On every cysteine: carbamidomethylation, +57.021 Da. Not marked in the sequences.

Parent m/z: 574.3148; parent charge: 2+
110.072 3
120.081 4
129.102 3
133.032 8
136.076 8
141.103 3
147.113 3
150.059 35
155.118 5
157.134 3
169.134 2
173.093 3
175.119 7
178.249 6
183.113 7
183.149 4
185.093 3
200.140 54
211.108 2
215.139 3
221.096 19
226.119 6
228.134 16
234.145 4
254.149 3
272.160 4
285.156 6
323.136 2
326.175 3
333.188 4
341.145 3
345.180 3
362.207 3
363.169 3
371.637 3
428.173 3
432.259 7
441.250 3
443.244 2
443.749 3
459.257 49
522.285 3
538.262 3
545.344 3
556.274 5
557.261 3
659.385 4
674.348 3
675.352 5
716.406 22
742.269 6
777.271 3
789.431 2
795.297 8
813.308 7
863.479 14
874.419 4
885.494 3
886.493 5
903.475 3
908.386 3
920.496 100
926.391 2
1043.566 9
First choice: NIGFGNIVSAR
Conf.: 99%
Elemental formula: C50H82N16O15; Theoretical neutral mass: 1146.6146 Da; Share of listed intensity explained: 46%; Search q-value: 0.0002; Specificity: one end was not made by the enzyme
Fragment ions: 920.496 y9, 200.140 a2, 716.406 y7, 228.134 b2, 863.479 y8, 175.119 y1, 432.259 y4, 285.156 b3, 659.385 y6, 120.081 imm. F, 333.188 y3, 903.475 y9-NH3, 545.344 y5, 211.108 b2-NH3

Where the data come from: This one is from Moorella thermoacetica ATCC 39073. Proteolysis was carried out with trypsin. Recorded with HCD fragmentation (instrument: Orbitrap Fusion Lumos).